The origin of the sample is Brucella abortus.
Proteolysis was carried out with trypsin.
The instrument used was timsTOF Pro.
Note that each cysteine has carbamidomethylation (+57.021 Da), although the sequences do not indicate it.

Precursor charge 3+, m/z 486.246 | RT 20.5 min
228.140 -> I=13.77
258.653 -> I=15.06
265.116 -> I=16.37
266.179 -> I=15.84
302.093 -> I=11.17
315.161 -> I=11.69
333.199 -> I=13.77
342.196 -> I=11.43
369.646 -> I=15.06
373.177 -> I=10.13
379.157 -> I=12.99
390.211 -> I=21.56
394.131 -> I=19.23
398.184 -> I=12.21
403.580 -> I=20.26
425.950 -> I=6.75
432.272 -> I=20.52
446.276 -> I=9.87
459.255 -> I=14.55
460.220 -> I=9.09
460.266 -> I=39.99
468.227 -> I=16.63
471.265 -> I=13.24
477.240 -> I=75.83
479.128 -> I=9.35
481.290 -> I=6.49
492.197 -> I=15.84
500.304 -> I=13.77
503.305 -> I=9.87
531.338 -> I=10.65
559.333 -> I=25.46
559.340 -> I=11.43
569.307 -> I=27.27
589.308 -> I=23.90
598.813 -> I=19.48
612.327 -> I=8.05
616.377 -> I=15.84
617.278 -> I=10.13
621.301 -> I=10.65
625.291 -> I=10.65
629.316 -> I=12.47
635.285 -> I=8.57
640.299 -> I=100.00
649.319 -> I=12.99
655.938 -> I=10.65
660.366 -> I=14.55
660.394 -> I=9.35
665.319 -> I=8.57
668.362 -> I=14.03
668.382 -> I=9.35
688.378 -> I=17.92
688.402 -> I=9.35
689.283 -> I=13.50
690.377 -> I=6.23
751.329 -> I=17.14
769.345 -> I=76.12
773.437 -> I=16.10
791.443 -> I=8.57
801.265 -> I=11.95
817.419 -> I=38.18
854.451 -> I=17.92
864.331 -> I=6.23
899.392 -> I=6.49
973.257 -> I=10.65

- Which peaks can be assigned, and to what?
  333.199 -> a3; 373.177 -> y3-NH3; 390.211 -> y3; 432.272 -> a4; 460.220 -> y4-NH3; 460.266 -> b4; 477.240 -> y4; 531.338 -> a5; 559.333 -> b5; 640.299 -> y5; 688.378 -> b6; 751.329 -> y6-H2O; 769.345 -> y6; 817.419 -> b7

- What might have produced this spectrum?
  FRGVVEEYSNTR, very strong

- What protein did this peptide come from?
  Outer membrane protein assembly factor BamD (comL, Q57C87), residues 203 to 214.

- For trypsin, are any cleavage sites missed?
  1 left uncut: after R2.